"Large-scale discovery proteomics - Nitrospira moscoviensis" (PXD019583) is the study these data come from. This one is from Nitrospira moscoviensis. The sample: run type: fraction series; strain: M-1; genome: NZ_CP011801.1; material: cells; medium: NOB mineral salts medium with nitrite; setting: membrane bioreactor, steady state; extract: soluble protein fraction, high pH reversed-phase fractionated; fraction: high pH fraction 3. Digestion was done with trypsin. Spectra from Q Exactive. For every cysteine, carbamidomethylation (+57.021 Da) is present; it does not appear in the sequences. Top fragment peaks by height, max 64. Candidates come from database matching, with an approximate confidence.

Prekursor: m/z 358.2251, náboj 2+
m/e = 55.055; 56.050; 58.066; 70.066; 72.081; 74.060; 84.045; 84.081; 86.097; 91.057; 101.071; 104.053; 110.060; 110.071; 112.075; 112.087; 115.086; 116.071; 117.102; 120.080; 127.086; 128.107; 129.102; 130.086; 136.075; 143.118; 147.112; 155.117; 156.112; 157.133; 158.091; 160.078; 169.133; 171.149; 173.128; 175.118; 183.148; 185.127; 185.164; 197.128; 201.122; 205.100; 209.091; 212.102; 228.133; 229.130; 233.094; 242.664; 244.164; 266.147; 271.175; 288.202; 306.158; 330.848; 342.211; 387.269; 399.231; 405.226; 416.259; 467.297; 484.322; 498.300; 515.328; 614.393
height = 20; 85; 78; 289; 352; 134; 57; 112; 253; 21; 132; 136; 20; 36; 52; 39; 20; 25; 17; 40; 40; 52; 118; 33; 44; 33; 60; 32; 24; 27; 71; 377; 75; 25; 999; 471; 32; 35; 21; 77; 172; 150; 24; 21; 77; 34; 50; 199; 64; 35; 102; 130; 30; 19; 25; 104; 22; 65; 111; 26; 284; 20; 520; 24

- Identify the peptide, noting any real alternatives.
  TVVVAAR
Confidence: probable, 95%
Next best: -

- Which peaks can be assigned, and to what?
  72.081 (imm V), 74.060 (a1), 112.087 (imm R-NH3), 158.091 (y1-NH3), 173.128 (a2), 175.118 (y1), 201.122 (b2), 229.130 (y2-NH3), 399.231 (y4-NH3), 416.259 (y4), 498.300 (y5-NH3), 515.328 (y5), 614.393 (y6)